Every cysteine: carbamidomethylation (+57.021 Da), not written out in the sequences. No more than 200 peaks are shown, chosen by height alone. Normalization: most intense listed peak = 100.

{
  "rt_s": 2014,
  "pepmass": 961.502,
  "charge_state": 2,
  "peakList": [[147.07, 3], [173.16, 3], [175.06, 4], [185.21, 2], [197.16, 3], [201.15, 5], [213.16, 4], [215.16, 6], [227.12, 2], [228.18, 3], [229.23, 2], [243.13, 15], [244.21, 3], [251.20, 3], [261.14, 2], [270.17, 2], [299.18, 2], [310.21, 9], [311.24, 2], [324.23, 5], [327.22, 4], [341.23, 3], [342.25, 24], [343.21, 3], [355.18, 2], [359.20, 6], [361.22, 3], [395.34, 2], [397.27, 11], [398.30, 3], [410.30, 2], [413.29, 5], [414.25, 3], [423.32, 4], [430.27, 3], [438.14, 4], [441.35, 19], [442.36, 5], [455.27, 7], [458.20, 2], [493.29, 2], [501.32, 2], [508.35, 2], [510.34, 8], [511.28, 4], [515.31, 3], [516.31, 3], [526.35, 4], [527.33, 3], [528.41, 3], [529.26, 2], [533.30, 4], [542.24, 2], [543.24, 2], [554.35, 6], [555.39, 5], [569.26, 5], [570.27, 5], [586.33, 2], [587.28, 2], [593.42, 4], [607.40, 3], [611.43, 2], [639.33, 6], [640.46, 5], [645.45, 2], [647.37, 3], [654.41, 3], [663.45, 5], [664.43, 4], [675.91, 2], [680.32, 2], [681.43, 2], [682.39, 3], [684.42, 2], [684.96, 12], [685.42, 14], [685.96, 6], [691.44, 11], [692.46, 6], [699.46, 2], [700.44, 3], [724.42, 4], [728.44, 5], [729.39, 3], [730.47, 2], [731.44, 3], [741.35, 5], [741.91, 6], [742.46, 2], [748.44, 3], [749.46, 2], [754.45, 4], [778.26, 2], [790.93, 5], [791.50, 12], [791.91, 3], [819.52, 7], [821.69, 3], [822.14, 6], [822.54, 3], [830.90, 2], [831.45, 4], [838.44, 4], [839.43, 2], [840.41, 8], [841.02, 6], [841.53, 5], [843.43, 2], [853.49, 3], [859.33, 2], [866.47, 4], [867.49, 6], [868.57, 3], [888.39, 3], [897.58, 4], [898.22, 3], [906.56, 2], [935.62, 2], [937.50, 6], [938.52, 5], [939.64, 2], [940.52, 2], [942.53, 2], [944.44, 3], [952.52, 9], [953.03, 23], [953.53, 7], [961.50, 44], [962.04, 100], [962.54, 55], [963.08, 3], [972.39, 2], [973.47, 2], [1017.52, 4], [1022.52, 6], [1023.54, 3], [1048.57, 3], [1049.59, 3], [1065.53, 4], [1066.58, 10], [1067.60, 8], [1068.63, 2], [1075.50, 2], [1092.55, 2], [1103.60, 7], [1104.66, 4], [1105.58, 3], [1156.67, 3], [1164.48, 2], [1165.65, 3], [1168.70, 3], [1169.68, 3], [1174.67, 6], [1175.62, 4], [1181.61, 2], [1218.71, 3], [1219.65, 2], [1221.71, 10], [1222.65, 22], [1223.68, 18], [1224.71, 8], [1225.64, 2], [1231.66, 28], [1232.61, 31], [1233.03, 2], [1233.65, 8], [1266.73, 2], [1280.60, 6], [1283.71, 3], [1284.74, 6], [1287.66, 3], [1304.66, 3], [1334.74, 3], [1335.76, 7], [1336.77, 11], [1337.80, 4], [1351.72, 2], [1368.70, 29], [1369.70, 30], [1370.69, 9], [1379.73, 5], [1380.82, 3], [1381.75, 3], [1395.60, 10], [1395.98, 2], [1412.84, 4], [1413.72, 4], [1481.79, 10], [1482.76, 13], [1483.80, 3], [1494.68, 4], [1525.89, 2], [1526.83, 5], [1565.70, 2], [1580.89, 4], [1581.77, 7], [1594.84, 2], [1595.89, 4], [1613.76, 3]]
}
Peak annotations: 147.07 is y1 +K | 310.21 is y2 +Y | 397.27 is y3 +S | 510.34 is y4 +L | 639.33 is y5 +E | 754.45 is y6 +D | 853.49 is y7 +V | 1103.60 is y9 +SY | 1174.67 is y10 +A | 1231.66 is y11 +G | 1368.70 is y12 +H | 684.96 is y12^2 | 1481.79 is y13 +L | 1580.89 is y14 +V | 790.93 is y14^2 | 243.13 is b2 +EI | 342.25 is b3 +V | 441.35 is b4 +V | 554.35 is b5 +L | 691.44 is b6 +H | 748.44 is b7 +G | 819.52 is b8 +A | 906.56 is b9 +S | 1168.70 is b11 +YV | 1283.71 is b12 +D | 1412.84 is b13 +E | 1525.89 is b14 +L | 493.29 is y4-NH3 | 1351.72 is y12-NH3 | 324.23 is b3-H2O | 423.32 is b4-H2O | 1594.84 is b15-H2O | 215.16 is a2 | 413.29 is a4 | 663.45 is a6 | 952.52 is precursor-H2O^2 | 398.30 is y3+i | 442.36 is b4+i | 692.46 is b6+i | 1104.66 is y9+i | 1169.68 is b11+i | 1175.62 is y10+i | 1369.70 is y12+i | 1413.72 is b13+i
Putative peptide: EIVVLHGASYVDELSYK
Estimated probability: 99%
Lower-ranked matches: -
Modifications: none | Calculated monoisotopic mass: 1920.9833 Da | Bond coverage: 15 of 16 | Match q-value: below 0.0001 | Source protein: ferredoxin--NADP(+) reductase (Nmar_0253, A9A321) | Residues: 151-167 | Species: Nitrosopumilus maritimus | Measured neutral mass: 1920.989 Da

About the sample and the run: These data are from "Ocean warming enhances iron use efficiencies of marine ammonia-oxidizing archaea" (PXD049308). The sample originates from Nitrosopumilus maritimus SCM1. The sample: strain: SCM1; material: whole cells; medium: trace metal clean medium with 1 mM ammonia. Digestion was done with trypsin. Data acquired on Orbitrap Fusion. Low-resolution MS/MS; allow 0.5 m/z on fragment masses.